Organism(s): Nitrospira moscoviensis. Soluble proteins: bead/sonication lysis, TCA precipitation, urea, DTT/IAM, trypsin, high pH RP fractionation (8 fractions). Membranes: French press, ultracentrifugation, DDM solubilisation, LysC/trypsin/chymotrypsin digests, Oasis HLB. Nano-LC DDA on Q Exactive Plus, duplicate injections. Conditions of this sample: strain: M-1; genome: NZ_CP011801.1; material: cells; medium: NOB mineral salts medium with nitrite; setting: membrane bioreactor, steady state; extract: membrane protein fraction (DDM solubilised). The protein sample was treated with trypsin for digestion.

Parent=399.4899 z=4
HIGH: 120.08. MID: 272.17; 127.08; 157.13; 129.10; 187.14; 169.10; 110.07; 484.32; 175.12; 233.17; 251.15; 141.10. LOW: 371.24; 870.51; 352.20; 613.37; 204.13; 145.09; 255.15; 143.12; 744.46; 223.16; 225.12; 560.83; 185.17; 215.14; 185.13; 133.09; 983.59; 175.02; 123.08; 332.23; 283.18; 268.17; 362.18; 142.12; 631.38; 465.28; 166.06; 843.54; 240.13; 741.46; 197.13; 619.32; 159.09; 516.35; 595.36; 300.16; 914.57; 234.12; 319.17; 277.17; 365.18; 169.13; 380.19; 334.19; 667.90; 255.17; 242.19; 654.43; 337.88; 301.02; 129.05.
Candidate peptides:
* FLTIHLEKELVPR 0.99
Theoretical neutral mass: 1593.9243 Da
Matched intensity: 59%
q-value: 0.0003
Protein match: Small ribosomal subunit protein bS6 (rpsF, A0A0K2G8Z5)
Residues: 88-100
Order not fixed by the main ion series: F1-L2, T3-I4
Fragment annotation:
110.07 → imm. H
120.08 → imm. F
169.13 → int. VP-28
175.12 → y1
187.14 → int. LT-28
197.13 → int. VP
215.14 → int. LT
223.16 → int. IH-28
233.17 → a2
251.15 → int. IH
255.15 → y2-17
272.17 → y2
334.19 → int. TIH-18
352.20 → int. TIH
362.18 → int. HLE-18
371.24 → y3
380.19 → int. HLE
465.28 → int. LTIH
484.32 → y4
560.83 → y9(2+)
595.36 → y5-18
613.37 → y5
667.90 → y11(2+)
741.46 → y6
870.51 → y7
983.59 → y8